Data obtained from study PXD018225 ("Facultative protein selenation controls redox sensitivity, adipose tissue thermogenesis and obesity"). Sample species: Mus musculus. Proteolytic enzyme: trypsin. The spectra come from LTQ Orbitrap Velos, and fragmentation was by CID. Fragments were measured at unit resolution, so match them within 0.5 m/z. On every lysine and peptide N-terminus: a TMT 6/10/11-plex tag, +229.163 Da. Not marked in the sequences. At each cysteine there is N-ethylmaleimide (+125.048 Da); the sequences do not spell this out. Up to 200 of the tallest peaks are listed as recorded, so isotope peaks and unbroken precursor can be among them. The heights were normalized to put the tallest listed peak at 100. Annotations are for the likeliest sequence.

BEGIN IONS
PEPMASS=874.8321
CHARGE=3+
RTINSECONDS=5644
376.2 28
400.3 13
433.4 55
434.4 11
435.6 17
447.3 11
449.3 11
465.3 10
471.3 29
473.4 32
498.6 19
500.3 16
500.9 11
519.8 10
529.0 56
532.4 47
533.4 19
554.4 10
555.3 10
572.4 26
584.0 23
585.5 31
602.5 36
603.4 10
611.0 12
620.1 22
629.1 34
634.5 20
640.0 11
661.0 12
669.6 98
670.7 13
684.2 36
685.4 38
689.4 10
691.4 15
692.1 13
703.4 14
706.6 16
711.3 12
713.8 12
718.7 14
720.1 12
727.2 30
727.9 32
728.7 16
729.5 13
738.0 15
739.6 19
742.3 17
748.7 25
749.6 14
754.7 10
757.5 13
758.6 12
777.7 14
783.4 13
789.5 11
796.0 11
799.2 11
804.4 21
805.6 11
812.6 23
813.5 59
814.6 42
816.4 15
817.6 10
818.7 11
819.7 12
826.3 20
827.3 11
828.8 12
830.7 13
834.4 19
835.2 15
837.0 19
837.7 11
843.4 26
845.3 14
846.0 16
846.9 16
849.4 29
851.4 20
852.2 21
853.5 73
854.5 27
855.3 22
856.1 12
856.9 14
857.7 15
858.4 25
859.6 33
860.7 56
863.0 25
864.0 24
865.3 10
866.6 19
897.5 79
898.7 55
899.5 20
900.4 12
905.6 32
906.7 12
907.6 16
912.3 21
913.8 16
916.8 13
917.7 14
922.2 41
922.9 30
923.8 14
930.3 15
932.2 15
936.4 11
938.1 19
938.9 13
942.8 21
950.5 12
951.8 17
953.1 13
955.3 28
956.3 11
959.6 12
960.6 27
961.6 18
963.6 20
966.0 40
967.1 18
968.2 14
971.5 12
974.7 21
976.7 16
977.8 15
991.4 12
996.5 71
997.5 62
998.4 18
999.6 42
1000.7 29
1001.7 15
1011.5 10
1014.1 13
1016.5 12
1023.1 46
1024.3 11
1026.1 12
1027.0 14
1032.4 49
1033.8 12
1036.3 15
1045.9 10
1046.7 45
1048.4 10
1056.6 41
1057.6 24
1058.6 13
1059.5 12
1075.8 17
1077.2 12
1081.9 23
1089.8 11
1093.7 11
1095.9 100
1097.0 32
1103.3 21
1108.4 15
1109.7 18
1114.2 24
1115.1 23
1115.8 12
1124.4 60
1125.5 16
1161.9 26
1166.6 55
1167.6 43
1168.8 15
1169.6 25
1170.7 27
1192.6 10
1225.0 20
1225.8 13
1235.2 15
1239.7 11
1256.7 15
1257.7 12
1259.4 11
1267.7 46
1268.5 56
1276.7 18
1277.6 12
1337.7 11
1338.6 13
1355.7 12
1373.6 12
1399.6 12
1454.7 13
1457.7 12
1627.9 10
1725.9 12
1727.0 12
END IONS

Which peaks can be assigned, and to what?
b19^2 1095.9
b12-H2O^2 or y4 669.6
y5 897.5
b7-NH3 853.5
y6 996.5
b20^2 1124.4
b6 813.5
y2 433.4
y5+i 898.7
y8 1166.6
y3 532.4
y9 1267.7
y8+i 1167.6
b8 999.6
b9 1056.6
b5 685.4
y10^2 684.2
b11^2 629.1
y15^2 905.6
y11^2 727.9
b10^2 585.5
b3 471.3
b8+i 1000.7
y1 376.2
b7-NH3+i 854.5
b4 572.4
y20^2 1161.9
b10 1169.6
b9+i 1057.6
y13^2 812.6
y3+i 533.4
y7 1109.7
b11 1256.7
b2 400.3
b14^2 757.5
y17^2 1026.1
b11+i 1257.7
b16+i 1727.0
b16 1725.9
b12 1355.7
y2+i 434.4

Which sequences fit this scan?
1. AVATLQGEGLSVTGIVCHVGK (prob. 99%)

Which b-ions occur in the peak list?
b2, b3, b4, b5, b6, b8, b9, b10, b11, b12, b14, b16, b19 and b20.

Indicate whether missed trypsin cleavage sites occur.
There are none.